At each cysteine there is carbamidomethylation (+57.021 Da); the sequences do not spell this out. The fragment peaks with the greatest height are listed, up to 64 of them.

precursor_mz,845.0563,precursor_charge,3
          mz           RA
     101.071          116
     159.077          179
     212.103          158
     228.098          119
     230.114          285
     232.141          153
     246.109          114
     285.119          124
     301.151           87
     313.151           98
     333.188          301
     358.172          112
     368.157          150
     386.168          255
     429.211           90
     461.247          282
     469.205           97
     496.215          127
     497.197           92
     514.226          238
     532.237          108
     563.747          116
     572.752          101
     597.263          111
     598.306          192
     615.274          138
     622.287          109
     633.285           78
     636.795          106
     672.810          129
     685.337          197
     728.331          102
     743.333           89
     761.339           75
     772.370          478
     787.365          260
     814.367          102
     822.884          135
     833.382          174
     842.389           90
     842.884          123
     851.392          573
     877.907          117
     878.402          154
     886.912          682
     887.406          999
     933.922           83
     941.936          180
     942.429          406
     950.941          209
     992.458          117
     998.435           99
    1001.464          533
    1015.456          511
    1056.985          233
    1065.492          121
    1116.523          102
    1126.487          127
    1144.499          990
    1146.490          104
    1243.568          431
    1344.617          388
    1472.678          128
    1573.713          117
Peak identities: y17++ isotope at 887.406, y10 at 1144.499, y17++ at 886.912, y16++ at 851.392, y19++ at 1001.464, y9 at 1015.456, y7 at 772.370, y11 at 1243.568, b11-H2O at 942.429, y12 at 1344.617, y3 at 333.188, int(TQ) at 230.114, y4 at 461.247, y14++ at 787.365, b5-H2O at 386.168, b6-H2O at 514.226, y20-NH3++ at 1056.985, y18++ at 950.941, y6 at 685.337, y5 at 598.306, y18-H2O++ at 941.936, b2 at 159.077, int(TQ-H2O) at 212.103, y17-NH3++ at 878.402, y2 at 232.141, b7-H2O at 615.274, y15++ at 822.884, y12++ at 672.810, y13 at 1472.678, y10-H2O at 1126.487, b4-H2O at 285.119, y16-NH3++ at 842.884, y20++ at 1065.492, b3-H2O at 228.098, y17-H2O++ at 877.907, y14 at 1573.713, y19-H2O++ at 992.458, Q immonium at 101.071, y10-H2O++ at 563.747, b3 at 246.109, int(QTQ) at 358.172, y11++ at 622.287, b6 at 532.237, y13-NH3++ at 728.331, b9-H2O at 814.367, y10++ at 572.752, y9-NH3 at 998.435, int(QTQA) at 429.211, y16-H2O++ at 842.389, b8-H2O at 743.333, int(TQA) at 301.151, b7 at 633.285, b8 at 761.339
Shortlist:
* TGSGTQTQAGATQTVEQDSSHQTGR, 0.99
Elemental formula: C98H161N35O44
Error: +1.3 ppm
Intensity explained: 91%
Bond coverage: 20 of 24
Protein: Cornulin (CRNN, Q9UBG3)
Location: 228-252
Neutral mass: 2532.147 Da
Residues whose order the peaks leave open: T1-G2, G4-T5, Q17-D18, G24-R25

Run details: The sample was obtained from Homo sapiens. The study compares the metaproteome (human and bacterial proteins) of chewing-stimulated saliva from patients with periodontitis, patients with dental caries and orally healthy individuals, with 10 subjects per group. Each saliva sample was analysed once by shotgun proteomics. Conditions of this sample: material: stimulated saliva; extract: LysC and trypsin digest; method: nano-LC C18 reversed phase, Q Exactive HF, top12 DDA HCD. MS2 fragmentation method: HCD.